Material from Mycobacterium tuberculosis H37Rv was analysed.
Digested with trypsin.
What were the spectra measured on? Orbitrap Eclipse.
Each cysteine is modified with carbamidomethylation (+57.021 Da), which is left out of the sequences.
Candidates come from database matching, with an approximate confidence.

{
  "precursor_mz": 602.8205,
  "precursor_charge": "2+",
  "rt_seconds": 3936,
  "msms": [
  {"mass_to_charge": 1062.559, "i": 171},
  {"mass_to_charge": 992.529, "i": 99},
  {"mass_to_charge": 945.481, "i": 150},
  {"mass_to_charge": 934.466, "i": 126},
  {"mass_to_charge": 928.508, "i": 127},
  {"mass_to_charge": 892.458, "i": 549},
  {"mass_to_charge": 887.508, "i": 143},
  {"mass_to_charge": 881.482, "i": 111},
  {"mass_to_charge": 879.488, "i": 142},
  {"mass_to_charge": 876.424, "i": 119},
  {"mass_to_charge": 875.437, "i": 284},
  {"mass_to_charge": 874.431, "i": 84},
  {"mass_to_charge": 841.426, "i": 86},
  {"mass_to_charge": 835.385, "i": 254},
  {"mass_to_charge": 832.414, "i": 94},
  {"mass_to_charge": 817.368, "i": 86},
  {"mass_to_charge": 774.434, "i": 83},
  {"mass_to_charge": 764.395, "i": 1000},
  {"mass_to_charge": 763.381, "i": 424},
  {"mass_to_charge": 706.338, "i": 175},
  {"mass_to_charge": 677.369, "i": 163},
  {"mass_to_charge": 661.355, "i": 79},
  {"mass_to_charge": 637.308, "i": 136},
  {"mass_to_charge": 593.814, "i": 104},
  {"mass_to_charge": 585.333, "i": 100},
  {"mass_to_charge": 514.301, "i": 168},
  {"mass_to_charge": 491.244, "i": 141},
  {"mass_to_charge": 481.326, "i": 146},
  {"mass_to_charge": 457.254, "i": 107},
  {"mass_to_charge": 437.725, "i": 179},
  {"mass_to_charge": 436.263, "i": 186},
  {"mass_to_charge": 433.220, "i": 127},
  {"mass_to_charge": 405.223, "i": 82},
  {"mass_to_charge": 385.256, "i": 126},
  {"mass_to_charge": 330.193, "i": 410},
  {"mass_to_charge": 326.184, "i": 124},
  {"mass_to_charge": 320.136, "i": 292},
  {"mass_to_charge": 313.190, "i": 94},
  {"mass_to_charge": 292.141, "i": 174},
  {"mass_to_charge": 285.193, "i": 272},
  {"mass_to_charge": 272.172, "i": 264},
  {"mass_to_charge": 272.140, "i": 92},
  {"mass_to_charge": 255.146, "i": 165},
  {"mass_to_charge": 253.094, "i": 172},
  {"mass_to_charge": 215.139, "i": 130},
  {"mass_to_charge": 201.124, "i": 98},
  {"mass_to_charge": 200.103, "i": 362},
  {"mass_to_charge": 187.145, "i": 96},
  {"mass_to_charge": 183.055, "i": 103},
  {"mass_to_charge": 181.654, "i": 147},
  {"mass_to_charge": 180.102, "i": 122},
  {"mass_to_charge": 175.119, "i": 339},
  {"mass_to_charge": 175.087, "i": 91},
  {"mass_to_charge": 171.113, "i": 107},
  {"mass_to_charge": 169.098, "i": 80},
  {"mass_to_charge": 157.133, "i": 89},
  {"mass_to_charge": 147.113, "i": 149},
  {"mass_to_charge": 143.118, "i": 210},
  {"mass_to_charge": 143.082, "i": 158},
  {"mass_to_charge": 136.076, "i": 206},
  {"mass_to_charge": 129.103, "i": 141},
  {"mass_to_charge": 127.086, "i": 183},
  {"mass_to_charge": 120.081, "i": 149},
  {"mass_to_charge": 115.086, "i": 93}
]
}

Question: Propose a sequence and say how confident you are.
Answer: AAGLQSYEIPR, confident, 99%

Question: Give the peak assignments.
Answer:
- 175.119: y1
- 272.172: y2
- 385.256: y3
- 514.301: y4
- 677.369: y5
- 764.395: y6
- 892.458: y7
- 1062.559: y9
- 143.082: b2
- 200.103: b3
- 313.190: b4
- 255.146: y2-17
- 874.431: y7-18
- 875.437: y7-17
- 437.725: y7-18^2
- 115.086: a2
- 285.193: a4
- 593.814: precursor-18^2
- 143.118: GL-28 internal
- 171.113: GL internal
- 136.076: immonium Y

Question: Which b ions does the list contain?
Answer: b2, b3 and b4.

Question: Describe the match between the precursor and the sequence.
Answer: Computed m/z 602.8197, giving +1.4 ppm error.

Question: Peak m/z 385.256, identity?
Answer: At m/z 385.256 the ion is y3, which denotes the last 3 residues (IPR), charge 1+.

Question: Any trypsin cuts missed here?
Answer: Missed sites: 0.